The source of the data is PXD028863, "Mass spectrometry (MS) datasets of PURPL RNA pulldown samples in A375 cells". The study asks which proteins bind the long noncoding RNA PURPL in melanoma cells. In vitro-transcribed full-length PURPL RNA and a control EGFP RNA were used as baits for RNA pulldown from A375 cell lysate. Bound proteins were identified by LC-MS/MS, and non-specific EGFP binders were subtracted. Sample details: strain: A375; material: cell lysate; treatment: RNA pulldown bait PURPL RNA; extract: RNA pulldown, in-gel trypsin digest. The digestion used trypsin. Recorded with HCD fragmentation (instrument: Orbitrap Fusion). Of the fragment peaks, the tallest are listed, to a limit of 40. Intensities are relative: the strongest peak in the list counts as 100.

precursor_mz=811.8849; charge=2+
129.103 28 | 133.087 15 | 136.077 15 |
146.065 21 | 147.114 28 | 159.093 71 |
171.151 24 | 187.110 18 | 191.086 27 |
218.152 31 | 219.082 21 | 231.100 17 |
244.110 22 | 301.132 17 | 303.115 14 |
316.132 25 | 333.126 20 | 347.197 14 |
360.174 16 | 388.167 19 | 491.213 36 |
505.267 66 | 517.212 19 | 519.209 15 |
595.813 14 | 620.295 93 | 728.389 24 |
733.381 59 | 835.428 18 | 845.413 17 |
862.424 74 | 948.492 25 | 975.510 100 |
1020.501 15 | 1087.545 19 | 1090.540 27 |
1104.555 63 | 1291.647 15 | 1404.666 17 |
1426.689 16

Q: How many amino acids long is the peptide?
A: It contains 15 residues.

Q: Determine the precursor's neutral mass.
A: The expression (m/z − 1.00728) × 2 evaluates to 1621.755 Da.

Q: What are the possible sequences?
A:
1. MSGGWELELN[+0.9840]GTEAK [very high, 99%]

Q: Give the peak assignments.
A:
* 129.103 = y1-H2O+
* 147.114 = y1+
* 159.093 = imm. W
* 191.086 = a2+
* 218.152 = y2+
* 219.082 = b2+
* 231.100 = internal TE
* 244.110 = internal GW
* 301.132 = internal GGW
* 316.132 = internal WE
* 333.126 = b4+
* 347.197 = y3+
* 388.167 = internal SGGW
* 491.213 = a5+
* 505.267 = y5+
* 519.209 = b5+
* 620.295 = y6+
* 733.381 = y7+
* 862.424 = y8+
* 975.510 = y9+
* 1104.555 = y10+
* 1404.666 = y13+

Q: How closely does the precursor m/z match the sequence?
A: theoretical_mz=811.8720; error=+15.9 ppm.

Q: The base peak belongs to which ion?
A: m/z 975.510 is labelled y9+, which refers to the last 9 residues (LELNGTEAK), charge 1+.